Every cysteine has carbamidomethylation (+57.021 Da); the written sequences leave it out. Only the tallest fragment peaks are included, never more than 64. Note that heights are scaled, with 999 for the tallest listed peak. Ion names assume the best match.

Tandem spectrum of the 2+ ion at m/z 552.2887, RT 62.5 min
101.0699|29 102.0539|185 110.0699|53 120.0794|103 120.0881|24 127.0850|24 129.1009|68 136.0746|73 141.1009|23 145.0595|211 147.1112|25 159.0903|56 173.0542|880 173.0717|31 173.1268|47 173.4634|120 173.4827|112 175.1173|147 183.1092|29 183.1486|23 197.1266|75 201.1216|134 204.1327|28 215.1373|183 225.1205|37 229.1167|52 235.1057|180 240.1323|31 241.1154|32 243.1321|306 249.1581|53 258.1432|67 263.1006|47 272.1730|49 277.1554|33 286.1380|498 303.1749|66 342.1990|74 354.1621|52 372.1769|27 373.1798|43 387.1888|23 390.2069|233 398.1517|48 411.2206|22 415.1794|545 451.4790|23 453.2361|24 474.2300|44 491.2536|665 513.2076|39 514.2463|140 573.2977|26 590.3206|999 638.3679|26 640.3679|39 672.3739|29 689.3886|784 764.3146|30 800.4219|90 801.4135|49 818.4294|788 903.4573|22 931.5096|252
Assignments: y1 (175.12), y2 (303.17), y3 (390.21), y4 (491.25), y5 (590.32), y6 (689.39), y7 (818.43), y8 (931.51), b1 (173.05), b2 (286.14), b3 (415.18), b4 (514.25), y3-NH3 (373.18), y4-NH3 (474.23), y5-NH3 (573.30), y7-H2O (800.42), a1 (145.06), a2 (258.14), a3 (387.19), int VT-CO (173.13), int VT-H2O (183.11), int VT (201.12), int IE-CO (215.14), int IE-H2O (225.12), int EV (229.12), int IE (243.13), int IEV (342.20), imm Q (101.07), imm E (102.05)
Assignment: [Carbamyl]-EIEVVTSQR
Conf.: 0.90
Formula: C45H78N14O18
Calculated monoisotopic mass: 1102.5619 Da
Precursor error: +0.9 ppm
Backbone bonds with an ion: 8 of 8
Neutral mass: 1102.563 Da

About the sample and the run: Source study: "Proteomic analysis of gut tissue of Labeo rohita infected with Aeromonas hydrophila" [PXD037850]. The sample is from Labeo rohita. Sample conditions: material: intestine tissue; treatment: vehicle (PBS injection); time: 48 hours post infection. Cleaved with trypsin. Instrument = Orbitrap Fusion; fragmentation = HCD.